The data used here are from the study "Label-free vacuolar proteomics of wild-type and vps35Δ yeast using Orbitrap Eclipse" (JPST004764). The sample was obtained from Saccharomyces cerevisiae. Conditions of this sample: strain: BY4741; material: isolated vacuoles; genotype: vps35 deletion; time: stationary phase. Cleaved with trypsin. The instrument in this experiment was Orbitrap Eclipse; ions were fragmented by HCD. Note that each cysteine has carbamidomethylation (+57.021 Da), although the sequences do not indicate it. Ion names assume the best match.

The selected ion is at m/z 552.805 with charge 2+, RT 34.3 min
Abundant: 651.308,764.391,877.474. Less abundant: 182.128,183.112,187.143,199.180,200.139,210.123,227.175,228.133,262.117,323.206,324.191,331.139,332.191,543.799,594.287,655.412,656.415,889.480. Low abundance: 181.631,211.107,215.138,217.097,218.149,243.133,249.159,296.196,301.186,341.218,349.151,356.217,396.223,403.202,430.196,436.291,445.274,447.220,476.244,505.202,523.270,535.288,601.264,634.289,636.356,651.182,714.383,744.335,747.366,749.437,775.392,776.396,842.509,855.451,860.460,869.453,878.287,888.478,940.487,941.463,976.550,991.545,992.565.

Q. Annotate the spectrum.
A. 200.139 a2; 210.123 b2-H2O; 211.107 b2-NH3; 218.149 y2; 228.133 b2; 323.206 b3-H2O; 324.191 b3-NH3; 332.191 y3; 341.218 b3; 430.196 y4-NH3; 436.291 b4-H2O; 447.220 y4; 543.799 precursor-H2O^2+; 594.287 y5; 634.289 y6-NH3; 651.308 y6; 747.366 y7-NH3; 764.391 y7; 869.453 b8-H2O; 877.474 y8; 940.487 b9-H2O; 941.463 b9-NH3; 976.550 y9

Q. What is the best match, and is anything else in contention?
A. {"QVILGFDNAK": "99%"}
Probable second peptide in the scan: IIELISSTTK (2+), giving 227.175 b2; 356.217 b3; 523.270 y5; 636.356 y6; 749.437 y7